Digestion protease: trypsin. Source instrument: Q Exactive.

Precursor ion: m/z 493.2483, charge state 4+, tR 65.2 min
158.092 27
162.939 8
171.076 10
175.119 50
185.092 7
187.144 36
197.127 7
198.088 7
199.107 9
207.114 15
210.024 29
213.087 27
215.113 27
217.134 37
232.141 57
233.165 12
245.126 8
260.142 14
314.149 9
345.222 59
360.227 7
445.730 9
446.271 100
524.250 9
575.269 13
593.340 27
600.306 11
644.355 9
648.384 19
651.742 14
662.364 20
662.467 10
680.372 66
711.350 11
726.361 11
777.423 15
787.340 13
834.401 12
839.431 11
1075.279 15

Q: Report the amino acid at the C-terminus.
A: Arginine, symbol R.

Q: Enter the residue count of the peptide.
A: A total of 17 residues.

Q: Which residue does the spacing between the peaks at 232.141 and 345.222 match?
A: Spacing 113.081 -> leucine or isoleucine (L/I), residue mass 113.084.

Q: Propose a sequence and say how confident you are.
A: MKTSEKEPDPFSFTIGR (confident, 98%)

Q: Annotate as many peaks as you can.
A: 158.092 (y1-17), 175.119 (y1), 185.092 (int. PD-28), 213.087 (int. PD), 215.113 (y2-17), 217.134 (int. PF-28), 232.141 (y2), 245.126 (int. PF), 260.142 (b2), 345.222 (y3), 446.271 (y4), 593.340 (y5), 662.364 (y6-18), 680.372 (y6), 834.401 (b7)

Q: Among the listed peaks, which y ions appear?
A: y1, y2, y3, y4, y5 and y6.

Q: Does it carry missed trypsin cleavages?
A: 2, C-terminal to K2 and K6.